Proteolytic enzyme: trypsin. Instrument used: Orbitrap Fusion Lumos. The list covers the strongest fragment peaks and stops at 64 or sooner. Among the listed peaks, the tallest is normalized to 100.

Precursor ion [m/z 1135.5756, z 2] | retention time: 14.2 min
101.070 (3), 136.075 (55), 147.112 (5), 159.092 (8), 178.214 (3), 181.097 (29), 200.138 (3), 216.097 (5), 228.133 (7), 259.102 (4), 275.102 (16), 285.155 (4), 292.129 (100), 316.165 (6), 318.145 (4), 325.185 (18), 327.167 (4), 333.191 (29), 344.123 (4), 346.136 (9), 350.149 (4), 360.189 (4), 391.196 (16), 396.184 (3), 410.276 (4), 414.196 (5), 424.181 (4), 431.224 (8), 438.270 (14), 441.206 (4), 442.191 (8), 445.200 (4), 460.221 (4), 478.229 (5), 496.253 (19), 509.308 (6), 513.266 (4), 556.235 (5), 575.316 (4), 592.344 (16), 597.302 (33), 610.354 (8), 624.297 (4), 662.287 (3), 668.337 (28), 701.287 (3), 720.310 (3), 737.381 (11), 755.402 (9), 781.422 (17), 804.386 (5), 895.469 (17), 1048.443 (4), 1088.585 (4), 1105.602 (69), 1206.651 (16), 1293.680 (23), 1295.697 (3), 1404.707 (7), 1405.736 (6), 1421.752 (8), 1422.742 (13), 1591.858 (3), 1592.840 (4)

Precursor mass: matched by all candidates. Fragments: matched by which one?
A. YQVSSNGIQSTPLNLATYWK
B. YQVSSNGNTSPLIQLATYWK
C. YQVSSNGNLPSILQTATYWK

A, i.e. YQVSSNGIQSTPLNLATYWK. b and y ion matches: 15 for A, 10 for B and 9 for C.

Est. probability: 0.99
Ions assigned: b2 292.129, y9 1105.602, imm Y 136.075, y4 597.302, y2 333.191, y5 668.337, y11 1293.680, y3 496.253, internal PLN 325.185, y6 781.422, y7 895.469, b3 391.196, b2-NH3 275.102, y10 1206.651, internal PLNL 438.270, internal SSNG 346.136, imm W 159.092, y12 1421.752, internal PLNLAT 610.354, y12-NH3 1404.707, internal QV 228.133, internal PLNLA 509.308, y2-NH3 316.165, y1 147.112, internal QSTP 414.196, b4 478.229, internal QS 216.097, b4-H2O 460.221, y9-NH3 1088.585, internal YW 350.149, internal NGI 285.155, internal SNG 259.102, imm Q 101.070, y14 1591.858, internal QV-CO 200.138